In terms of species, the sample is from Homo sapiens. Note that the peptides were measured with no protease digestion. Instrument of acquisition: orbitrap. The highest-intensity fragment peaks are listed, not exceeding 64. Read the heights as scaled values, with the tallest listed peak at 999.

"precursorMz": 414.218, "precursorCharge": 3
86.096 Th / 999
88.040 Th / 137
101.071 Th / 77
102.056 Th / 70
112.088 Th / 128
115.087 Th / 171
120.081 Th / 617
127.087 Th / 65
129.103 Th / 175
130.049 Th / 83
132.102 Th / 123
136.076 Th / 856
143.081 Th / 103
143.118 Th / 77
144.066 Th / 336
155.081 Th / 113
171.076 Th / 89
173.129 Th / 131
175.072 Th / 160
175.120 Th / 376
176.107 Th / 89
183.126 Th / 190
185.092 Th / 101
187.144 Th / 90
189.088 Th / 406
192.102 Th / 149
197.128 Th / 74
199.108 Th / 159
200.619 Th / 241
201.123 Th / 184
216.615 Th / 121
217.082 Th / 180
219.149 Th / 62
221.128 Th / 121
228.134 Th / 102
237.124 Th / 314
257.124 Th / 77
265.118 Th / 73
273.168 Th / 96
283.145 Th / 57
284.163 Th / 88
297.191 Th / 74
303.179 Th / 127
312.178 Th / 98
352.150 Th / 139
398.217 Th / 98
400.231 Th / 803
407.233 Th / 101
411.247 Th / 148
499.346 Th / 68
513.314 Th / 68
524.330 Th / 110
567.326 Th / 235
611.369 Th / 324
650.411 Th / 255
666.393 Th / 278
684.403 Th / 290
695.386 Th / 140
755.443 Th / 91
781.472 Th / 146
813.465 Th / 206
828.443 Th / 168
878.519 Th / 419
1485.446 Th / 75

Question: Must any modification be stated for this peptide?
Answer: No, none to report.

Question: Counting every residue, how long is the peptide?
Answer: It contains 9 residues.

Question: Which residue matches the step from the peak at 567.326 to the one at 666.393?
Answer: gap=99.067; residue=valine (V); residue mass=99.068

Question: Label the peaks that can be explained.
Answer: 112.088 -> imm. R-NH3, 120.081 -> imm. F, 136.076 -> imm. Y, 175.120 -> y1, 237.124 -> a2, 265.118 -> b2, 284.163 -> y4(2+), 407.233 -> y6(2+), 567.326 -> y4, 666.393 -> y5, 813.465 -> y6

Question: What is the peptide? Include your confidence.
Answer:
- YTYFVYKTR: 0.98

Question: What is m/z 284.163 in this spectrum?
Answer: m/z 284.163 is y4(2+): the last 4 residues (YKTR), charge 2+.

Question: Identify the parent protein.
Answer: Translocation protein SEC63 homolog (SEC63, Q9UGP8), residues 231 to 239.

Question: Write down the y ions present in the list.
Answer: y1, y4, y5 and y6.